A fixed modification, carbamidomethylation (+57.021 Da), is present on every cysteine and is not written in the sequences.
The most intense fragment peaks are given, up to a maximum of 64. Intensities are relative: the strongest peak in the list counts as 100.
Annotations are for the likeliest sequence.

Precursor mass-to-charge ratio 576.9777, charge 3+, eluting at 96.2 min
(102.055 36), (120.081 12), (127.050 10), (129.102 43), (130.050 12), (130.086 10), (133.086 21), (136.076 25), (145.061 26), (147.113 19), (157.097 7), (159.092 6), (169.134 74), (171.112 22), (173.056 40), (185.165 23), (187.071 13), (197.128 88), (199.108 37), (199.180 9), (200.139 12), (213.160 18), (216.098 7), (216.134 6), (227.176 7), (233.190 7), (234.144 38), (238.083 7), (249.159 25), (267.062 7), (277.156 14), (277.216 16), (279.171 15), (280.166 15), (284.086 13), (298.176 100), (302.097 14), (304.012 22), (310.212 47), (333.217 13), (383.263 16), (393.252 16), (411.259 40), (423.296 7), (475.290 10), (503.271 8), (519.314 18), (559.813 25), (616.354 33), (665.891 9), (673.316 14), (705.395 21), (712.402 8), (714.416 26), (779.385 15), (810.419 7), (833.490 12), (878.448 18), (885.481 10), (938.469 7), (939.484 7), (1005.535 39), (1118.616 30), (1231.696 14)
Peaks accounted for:
102.055 immonium E
129.102 y(1)-H2O
130.086 y(1)-NH3
145.061 a(2)
147.113 y(1)
159.092 immonium W
173.056 b(2)
216.134 y(2)-H2O
234.144 y(2)
284.086 b(3)-H2O
302.097 b(3)
310.212 PVI internal
333.217 y(3)
383.263 VILG internal
423.296 PVIL internal
503.271 y(9)^2
519.314 y(5)
559.813 y(10)^2
616.354 y(11)^2
665.891 y(12)^2
705.395 y(6)
714.416 y(13)^2
833.490 y(7)
1005.535 y(9)
1118.616 y(10)
1231.696 y(11)
Ranked matches:
1. DGEPVILGDKWSVVSK (high)
PTMs: none | Formula: C78H125N19O25 | Intensity explained: 42% | Bonds covered: 12 of 15 | Residues the ladder does not order: D1-G2, G8-D9, S12-V13

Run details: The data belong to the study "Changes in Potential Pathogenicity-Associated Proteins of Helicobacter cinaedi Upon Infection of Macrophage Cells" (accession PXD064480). Sampled organism(s): Helicobacter cinaedi CCUG 18818 = ATCC BAA-847. Recorded for this sample: strain: ATCC BAA-847. Proteins were digested with trypsin. Data acquired on Q Exactive HF.